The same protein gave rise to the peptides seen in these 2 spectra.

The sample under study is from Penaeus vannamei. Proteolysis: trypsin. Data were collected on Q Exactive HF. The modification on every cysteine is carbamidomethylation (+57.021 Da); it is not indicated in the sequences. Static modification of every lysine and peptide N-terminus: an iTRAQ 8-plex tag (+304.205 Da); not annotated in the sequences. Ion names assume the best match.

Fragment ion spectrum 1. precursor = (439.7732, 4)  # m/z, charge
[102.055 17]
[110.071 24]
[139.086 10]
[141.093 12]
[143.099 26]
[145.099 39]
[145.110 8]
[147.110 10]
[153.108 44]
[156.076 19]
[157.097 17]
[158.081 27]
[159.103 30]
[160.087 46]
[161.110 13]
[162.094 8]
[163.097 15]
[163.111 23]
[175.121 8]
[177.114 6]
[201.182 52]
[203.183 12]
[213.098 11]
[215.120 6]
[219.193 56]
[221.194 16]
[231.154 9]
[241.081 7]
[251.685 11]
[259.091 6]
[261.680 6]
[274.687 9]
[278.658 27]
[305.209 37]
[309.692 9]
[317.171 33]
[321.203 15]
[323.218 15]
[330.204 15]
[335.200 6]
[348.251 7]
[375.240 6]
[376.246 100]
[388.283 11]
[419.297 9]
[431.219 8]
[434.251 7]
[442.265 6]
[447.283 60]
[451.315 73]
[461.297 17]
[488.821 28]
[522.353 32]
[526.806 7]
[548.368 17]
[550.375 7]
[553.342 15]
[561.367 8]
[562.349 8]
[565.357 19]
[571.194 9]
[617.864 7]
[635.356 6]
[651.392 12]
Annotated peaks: Imm-E 102.055, y2++ 261.680, cleaved tag 305.209, a1 348.251, b1 376.246, b2 447.283, y1 451.315, b4++ 488.821, y2 522.353, b5++ 553.342, b6++ 617.864, y3 651.392
Ranking:
1) AAPKEEAK, 99%

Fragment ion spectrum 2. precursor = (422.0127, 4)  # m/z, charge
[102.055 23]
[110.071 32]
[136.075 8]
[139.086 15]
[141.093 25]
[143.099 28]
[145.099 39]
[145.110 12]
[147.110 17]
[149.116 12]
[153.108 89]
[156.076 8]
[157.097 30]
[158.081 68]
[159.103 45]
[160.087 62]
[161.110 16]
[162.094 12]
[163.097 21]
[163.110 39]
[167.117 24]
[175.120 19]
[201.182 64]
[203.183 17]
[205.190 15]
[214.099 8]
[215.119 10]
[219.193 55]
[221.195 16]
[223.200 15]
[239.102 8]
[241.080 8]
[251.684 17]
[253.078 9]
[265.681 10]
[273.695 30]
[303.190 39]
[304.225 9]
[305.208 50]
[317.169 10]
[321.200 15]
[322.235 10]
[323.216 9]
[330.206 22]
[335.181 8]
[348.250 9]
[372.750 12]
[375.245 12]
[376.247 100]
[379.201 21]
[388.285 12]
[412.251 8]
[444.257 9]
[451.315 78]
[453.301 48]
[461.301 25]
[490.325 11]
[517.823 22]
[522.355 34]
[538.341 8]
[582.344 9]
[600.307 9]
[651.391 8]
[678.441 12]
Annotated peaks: Imm-E 102.055, cleaved tag 305.208, a1 348.250, b1 376.247, y1 451.315, b3++ 453.301, b4++ 517.823, y2 522.355, b5++ 582.344, y3 651.391
Ranking:
1) APKEEAK, 98%

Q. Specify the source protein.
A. 60S acidic ribosomal protein P0 (C7M84_022653, A0A3R7T0I1).

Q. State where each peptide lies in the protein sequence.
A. AAPKEEAK (290-297), APKEEAK (291-297).

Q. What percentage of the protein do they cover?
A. 8/316 residues (3%).